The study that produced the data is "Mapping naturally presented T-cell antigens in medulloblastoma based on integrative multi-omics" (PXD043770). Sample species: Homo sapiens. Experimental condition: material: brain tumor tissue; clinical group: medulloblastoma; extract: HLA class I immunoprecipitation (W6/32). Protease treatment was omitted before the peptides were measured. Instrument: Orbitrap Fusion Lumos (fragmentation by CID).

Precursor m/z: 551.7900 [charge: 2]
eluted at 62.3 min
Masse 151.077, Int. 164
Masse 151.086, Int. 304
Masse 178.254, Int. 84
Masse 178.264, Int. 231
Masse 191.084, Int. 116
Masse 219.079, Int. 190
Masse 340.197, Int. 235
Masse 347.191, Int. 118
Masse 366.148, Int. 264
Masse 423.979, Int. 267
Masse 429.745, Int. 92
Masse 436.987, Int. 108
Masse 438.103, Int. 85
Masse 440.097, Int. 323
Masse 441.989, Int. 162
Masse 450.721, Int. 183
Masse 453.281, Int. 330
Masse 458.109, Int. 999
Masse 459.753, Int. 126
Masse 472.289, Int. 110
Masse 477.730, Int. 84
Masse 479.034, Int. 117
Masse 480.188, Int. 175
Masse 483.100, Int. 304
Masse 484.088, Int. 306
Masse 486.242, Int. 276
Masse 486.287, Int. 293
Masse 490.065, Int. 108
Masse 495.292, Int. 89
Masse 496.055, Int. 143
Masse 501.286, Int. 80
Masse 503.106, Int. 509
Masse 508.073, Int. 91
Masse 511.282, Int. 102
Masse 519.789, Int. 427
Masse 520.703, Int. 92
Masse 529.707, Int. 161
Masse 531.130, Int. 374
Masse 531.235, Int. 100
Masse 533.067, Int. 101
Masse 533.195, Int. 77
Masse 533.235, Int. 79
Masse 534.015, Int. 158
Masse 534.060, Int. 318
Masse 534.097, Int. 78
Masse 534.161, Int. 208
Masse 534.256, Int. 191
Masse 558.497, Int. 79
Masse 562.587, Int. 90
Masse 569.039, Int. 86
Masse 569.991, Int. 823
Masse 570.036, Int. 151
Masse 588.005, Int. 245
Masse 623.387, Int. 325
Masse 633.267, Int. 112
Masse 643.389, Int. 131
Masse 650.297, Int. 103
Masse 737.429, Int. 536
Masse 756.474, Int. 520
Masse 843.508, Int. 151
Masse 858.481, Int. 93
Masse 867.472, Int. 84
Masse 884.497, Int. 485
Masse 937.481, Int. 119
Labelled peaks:
340.20,y3 +HAL
453.28,y4 +I
623.39,y6 +GI
737.43,y7 +N
884.50,y8 +F
219.08,b2 +M[+15.9949]A
366.15,b3 +F
480.19,b4 +N
650.30,b6 +GI
450.72,b8(2+) +IH
486.24,b9(2+) +A
867.47,y8-NH3
633.27,b6-NH3
477.73,b9-NH3(2+)
191.08,a2
519.79,parent-CH4SO(2+)
Best candidate: M[+15.9949]AFNGIIHAL
Conf.: very strong
Close rivals: none close
Mods: oxidation on M1 | Chemical formula: C50H79N13O13S | Calculated monoisotopic mass: 1101.5641 Da | Precursor mass error: +1.2 ppm | Matched intensity: 29% | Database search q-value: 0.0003 | From protein: Stabilin-1 (STAB1, Q9NY15) | Protein's organism: Homo sapiens
Probably co-isolated: IPRYIISQL, charge 2, m/z 551.83; its peaks: y3 347.19, b5 643.39, b6 756.47, b7 843.51